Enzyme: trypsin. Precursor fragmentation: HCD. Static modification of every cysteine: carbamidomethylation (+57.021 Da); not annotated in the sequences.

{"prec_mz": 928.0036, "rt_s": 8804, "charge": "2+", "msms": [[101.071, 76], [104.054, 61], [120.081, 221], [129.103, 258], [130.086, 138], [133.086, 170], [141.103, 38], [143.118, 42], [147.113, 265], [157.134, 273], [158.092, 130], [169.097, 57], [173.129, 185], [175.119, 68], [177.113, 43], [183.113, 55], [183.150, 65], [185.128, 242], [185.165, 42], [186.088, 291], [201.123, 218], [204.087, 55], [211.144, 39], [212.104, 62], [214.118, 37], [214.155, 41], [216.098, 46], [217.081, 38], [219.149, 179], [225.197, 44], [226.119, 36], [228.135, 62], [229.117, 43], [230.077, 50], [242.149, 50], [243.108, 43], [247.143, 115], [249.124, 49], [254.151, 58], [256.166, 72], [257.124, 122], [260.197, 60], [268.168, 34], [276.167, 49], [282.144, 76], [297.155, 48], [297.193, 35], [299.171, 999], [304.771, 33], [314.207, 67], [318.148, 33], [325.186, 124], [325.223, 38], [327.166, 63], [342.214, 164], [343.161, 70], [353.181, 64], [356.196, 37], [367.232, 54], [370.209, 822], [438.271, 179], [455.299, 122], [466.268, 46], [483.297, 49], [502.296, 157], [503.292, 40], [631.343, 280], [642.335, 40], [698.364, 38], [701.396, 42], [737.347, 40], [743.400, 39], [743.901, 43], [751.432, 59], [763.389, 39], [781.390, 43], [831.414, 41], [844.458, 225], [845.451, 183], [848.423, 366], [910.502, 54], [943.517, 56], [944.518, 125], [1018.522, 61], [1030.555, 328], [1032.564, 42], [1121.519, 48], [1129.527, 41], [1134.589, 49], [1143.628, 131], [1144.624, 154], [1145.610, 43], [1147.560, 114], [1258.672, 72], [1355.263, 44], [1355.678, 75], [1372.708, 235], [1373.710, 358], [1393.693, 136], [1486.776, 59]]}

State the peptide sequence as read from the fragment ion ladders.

The precursor, m/z 928.0036 with charge state 2+, has neutral mass 1853.993 Da.

y-ion ladder, read starting at the C-terminus, from H2O plus a proton (19.018):
y1 147.113: +128.095 = K
y2 260.197: +113.084 = L/I
y4 502.296: +242.099 = possibly N + Q (order not shown)
y5 631.343: +129.047 = E
y7 844.458: +213.115 = possibly G + R, or N + V (order not shown)
y8 943.517: +99.059 = V
y9 1030.555: +87.038 = S
y10 1143.628: +113.073 = L/I
y11 1258.672: +115.044 = possibly D
y12 1372.708: +114.036 = N
Step from the final y ion to the whole peptide (MH+): 482.29 = residues not identified by this step

b series, read from the N-terminus, beginning at a proton (1.007):
b2 185.128: +184.121 = possibly A + L/I (order not shown)
b3 299.171: +114.043 = N
b4 370.209: +71.038 = A
b5 483.297: +113.088 = L/I

So far the sequence reads <gap 184.121>NALN<gap 115.044>LSV<gap 213.115>E<gap 242.099>LK, with masses in place of the unread parts. Each L may be isoleucine.

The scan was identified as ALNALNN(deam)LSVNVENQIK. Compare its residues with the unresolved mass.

Gap 184.121 -> AL (184.121)
Gap 115.044 -> N(deam) (115.027)
Gap 213.115 -> NV (213.111)
Gap 242.099 -> NQ (242.102)
Peptide mass: 1853.985 Da (calculated).

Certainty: good
What each peak is:
* 101.071 = immonium Q
* 129.103 = y1-18
* 130.086 = y1-17
* 147.113 = y1
* 157.134 = a2
* 158.092 = NA-28 internal
* 173.129 = LS-28 internal
* 183.113 = LS-18 internal
* 185.128 = b2
* 186.088 = NA internal
* 201.123 = LS internal
* 214.118 = VN internal
* 214.155 = QI-28 internal
* 228.135 = LN internal
* 229.117 = N(deam)L internal
* 230.077 = NN(deam) internal
* 242.149 = QI internal
* 243.108 = NQ internal
* 260.197 = y2
* 282.144 = b3-17
* 299.171 = b3
* 342.214 = a4
* 343.161 = LNN(deam) internal
* 353.181 = b4-17
* 356.196 = NQI internal
* 370.209 = b4
* 455.299 = a5
* 466.268 = b5-17
* 483.297 = b5
* 502.296 = y4
* 631.343 = y5
* 743.400 = y13^2+
* 743.901 = y13^2+ isotope
* 844.458 = y7
* 943.517 = y8
* 1030.555 = y9
* 1143.628 = y10
* 1144.624 = y10 isotope
* 1258.672 = y11
* 1355.678 = y12-17
* 1372.708 = y12
* 1373.710 = y12 isotope